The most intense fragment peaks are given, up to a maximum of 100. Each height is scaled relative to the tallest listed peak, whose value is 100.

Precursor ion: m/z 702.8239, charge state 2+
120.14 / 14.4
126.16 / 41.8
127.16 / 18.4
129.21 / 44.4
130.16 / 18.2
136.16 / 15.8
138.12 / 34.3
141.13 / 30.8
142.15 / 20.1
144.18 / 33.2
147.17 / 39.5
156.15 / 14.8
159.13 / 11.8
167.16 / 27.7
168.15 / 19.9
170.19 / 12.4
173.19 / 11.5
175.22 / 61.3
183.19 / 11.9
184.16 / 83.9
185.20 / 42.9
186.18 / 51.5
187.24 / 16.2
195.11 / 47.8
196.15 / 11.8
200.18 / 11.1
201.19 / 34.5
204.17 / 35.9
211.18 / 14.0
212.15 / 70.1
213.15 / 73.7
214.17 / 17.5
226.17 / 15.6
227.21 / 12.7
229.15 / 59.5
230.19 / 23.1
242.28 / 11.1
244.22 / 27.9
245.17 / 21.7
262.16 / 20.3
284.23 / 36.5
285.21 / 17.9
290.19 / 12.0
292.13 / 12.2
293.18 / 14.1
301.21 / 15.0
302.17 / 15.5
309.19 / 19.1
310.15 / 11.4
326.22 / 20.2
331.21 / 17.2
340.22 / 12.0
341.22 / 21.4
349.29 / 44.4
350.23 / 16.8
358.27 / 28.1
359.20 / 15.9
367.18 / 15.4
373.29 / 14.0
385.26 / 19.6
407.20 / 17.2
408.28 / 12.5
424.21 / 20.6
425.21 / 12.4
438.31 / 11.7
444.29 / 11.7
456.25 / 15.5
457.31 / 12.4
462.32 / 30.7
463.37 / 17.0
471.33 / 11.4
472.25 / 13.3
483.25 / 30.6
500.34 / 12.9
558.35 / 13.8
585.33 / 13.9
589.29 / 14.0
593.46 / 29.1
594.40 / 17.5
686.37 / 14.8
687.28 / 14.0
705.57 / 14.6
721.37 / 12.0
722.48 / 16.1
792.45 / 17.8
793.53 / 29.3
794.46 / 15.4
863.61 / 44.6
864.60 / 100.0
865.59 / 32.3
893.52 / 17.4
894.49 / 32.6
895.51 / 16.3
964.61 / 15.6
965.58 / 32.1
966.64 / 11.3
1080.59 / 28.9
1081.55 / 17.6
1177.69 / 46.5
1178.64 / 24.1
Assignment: NNPDATAQMLSDK [99%]
PTMs: none | Formula: C56H93N17O23S | Calculated mass: 1403.6351 Da | Precursor error: -1.3 ppm | Intensity explained: 23% | Bond coverage: 11 of 12 | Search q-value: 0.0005 | Species: Apis mellifera
Fragment annotation: y1 147.17, y2 262.16, y3 349.29, y4 462.32, y5 593.46, y6 721.37, y7 792.45, y8 893.52, y9 964.61, b2 229.15, b3 326.22, y1-18 129.21, y2-18 244.22, y3-18 331.21, y4-18 444.29, b2-18 211.18, b2-17 212.15, b3-17 309.19, b4-17 424.21, a2 201.19

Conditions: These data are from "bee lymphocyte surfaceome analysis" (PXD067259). The sample was taken from Apis mellifera. Conditions of this sample: material: hemocytes; extract: cell-surface tryptic shaving peptides. Peptides were produced with trypsin as the protease. Mass spectrometer: Orbitrap Exploris 240. Fragmentation method: HCD. Low-resolution MS/MS; allow 0.5 m/z on fragment masses.